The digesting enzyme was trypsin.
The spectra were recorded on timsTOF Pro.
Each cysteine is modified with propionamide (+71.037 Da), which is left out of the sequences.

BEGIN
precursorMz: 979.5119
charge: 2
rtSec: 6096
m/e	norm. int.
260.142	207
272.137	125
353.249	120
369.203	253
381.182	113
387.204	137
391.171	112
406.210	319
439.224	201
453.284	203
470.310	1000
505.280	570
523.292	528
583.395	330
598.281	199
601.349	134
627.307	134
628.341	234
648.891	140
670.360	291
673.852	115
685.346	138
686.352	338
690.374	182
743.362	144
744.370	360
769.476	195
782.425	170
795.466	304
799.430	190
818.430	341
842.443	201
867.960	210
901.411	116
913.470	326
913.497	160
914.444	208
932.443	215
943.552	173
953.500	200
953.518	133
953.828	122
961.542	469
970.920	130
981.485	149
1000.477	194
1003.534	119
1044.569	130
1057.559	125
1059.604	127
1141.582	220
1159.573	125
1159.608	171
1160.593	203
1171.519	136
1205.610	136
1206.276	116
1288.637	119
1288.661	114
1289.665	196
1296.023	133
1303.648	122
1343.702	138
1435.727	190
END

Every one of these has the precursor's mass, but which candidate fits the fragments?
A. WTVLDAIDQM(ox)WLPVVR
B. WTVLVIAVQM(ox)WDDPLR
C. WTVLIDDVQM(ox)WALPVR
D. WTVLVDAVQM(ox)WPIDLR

WTVLDAIDQM(ox)WLPVVR, labeled A. The b and y ion matches total 9 for A, 2 for B, 1 for C and 2 for D.

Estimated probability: 98%
Fragment matches: 260.142 = a2; 387.204 = b3; 453.284 = y4-17; 470.310 = y4; 583.395 = y5; 686.352 = b6; 769.476 = y6; 799.430 = b7; 1044.569 = y8; 1141.582 = y9-18; 1159.608 = y9; 1343.702 = y11